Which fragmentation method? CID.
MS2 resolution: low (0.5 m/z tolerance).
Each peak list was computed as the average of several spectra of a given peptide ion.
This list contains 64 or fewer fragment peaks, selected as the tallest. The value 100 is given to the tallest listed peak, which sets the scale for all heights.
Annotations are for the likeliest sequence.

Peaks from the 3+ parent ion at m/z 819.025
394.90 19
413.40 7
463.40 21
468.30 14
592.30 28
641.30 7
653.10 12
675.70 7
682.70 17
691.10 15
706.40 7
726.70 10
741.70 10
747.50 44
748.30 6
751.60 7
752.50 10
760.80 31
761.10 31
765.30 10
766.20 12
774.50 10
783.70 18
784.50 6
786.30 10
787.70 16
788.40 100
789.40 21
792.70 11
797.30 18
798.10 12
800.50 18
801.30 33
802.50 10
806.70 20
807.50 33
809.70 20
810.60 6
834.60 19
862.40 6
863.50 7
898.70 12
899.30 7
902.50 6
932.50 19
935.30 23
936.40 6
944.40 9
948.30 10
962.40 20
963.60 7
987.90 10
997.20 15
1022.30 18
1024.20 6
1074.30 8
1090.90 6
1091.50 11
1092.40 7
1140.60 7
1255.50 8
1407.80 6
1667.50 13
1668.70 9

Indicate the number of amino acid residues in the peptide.
Peptide length = 21 residues.

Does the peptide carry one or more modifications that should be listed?
Yes; oxidation on M5, oxidation on M7, oxidation on M15 and carbamidomethylation on C19.

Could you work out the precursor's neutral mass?
2454.053 Da, from (m/z − 1.00728) × 3.

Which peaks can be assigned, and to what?
m/z 463.40: y3 +C[+57.0215]QR
m/z 592.30: y4 +E
m/z 691.10: y5 +V
m/z 788.40: y6 +P
m/z 394.90: y6(2+)
m/z 935.30: y7 +M[+15.9949]
m/z 468.30: y7(2+)
m/z 682.70: y11(2+)
m/z 747.50: y12(2+) +E
m/z 797.30: y13(2+) +V
m/z 899.30: y15(2+) +M[+15.9949]G
m/z 948.30: y16(2+) +V
m/z 1022.30: y17(2+) +M[+15.9949]
m/z 413.40: b4
m/z 863.50: b8
m/z 962.40: b9 +V
m/z 1091.50: b10 +E
m/z 1407.80: b13 +SDN
m/z 760.80: b14(2+) +L
m/z 834.60: b15(2+) +M[+15.9949]
m/z 932.50: b17(2+) +PV
m/z 997.20: b18(2+) +E
m/z 641.30: b6-H2O
m/z 944.40: b9-H2O
m/z 987.90: b18-H2O(2+)
m/z 789.40: y6 13C
m/z 936.40: y7 13C
m/z 963.60: b9 13C
m/z 1092.40: b10 13C

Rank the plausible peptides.
DTPVM[+15.9949]VM[+15.9949]GVESDNLM[+15.9949]PVEC[+57.0215]QR
How sure: very strong, 99%
Close rivals: n/a

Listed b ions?
b4, b8, b9, b10, b13, b14, b15, b17 and b18.

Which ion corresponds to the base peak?
The identity of the m/z 788.40 peak is y6: the last 6 residues (PVECQR), charge 1+.

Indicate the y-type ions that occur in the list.
y3, y4, y5, y6, y7, y11, y12, y13, y15, y16 and y17.